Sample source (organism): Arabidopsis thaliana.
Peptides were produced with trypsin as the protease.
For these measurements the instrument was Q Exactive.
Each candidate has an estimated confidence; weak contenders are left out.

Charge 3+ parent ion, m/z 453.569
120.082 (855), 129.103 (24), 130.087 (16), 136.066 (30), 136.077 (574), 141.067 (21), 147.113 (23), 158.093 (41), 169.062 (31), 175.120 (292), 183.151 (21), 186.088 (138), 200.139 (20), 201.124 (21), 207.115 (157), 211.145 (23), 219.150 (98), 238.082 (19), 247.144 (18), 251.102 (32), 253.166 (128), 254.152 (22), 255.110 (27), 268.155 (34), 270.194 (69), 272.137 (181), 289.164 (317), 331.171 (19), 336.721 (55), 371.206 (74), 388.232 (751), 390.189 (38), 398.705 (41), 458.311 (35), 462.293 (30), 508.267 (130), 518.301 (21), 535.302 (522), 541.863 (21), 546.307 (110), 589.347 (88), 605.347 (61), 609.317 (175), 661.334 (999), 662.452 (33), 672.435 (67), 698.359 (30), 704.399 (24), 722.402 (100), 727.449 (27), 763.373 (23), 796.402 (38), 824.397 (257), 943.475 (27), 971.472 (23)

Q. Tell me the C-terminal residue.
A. R (arginine).

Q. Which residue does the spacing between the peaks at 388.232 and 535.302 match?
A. The difference is 147.070, which corresponds to phenylalanine (F), residue mass 147.068.

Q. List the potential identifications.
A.
1) LRFEDYFVNR (prob. 0.99)

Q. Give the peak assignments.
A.
Imm-F: 120.082
Imm-Y: 136.077
y1-NH3: 158.093
y1: 175.120
internal-FV-CO: 219.150
internal-FV: 247.144
b2-NH3: 253.166
y4 2+: 268.155
b2: 270.194
y2-NH3: 272.137
y2: 289.164
b5 2+: 331.171
y3-NH3: 371.206
y3: 388.232
y4: 535.302
b4: 546.307
b5: 661.334
a6: 796.402
b6: 824.397
a7: 943.475
b7: 971.472

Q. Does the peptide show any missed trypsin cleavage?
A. The enzyme failed to cut after R2, giving a count of 1.

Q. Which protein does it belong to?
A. Ubiquitin-activating enzyme E1 1 (UBA1, P93028), residues 737 to 746 (shared; other genes: 3).